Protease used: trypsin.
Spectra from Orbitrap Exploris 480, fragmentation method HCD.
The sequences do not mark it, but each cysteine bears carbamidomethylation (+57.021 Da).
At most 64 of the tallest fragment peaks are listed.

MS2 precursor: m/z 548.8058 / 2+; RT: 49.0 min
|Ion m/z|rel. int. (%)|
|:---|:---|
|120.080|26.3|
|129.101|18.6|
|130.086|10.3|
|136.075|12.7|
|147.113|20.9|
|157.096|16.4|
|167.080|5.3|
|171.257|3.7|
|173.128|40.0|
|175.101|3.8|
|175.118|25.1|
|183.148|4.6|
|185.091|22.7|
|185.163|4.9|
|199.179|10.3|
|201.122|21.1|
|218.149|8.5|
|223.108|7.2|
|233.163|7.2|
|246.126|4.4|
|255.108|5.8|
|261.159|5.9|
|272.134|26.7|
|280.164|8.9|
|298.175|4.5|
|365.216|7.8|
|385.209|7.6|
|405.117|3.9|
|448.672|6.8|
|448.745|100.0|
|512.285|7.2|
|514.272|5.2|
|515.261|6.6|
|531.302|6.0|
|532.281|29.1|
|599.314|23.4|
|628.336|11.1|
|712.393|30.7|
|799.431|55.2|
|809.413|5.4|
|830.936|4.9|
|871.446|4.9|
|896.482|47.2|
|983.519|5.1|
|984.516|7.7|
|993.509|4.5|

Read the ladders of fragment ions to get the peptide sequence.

The precursor appears at m/z 548.8058 with charge 2+; its neutral mass is 1095.597 Da.

y series from the C-terminal end, starting value H2O + H+ (19.018):
y1 147.113: +128.095 = K
y2 218.149: +71.036 = A
y3 365.216: +147.067 = F
y4 512.285: +147.069 = F
y5 599.314: +87.029 = S
y6 712.393: +113.079 = L/I
y7 799.431: +87.038 = S
y8 896.482: +97.051 = P
y9 983.519: +87.037 = S
Delta mass, final y ion to intact peptide (MH+): 113.09 = L/I

b series (read from the N-terminus; start 1.007, a proton):
b2 201.122: +200.115 = tentatively L/I + S, or T + V, order unknown
b3 298.175: +97.053 = P
b4 385.209: +87.034 = S

The assignment is LSPSLSFFAK, and calculation gives its mass as 1095.596 Da. The masses do not tell L from I, so that choice is not read from the ladders.

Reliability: 99%
Peak assignments: 120.080 = imm(F); 129.101 = y1-H2O; 130.086 = y1-NH3; 147.113 = y1; 157.096 = int(SP-CO); 167.080 = int(SP-H2O); 173.128 = a2; 185.091 = int(SP); 201.122 = b2; 218.149 = y2; 280.164 = b3-H2O; 298.175 = b3; 365.216 = y3; 385.209 = b4; 448.745 = y8^2; 512.285 = y4; 599.314 = y5; 712.393 = y6; 799.431 = y7; 896.482 = y8; 983.519 = y9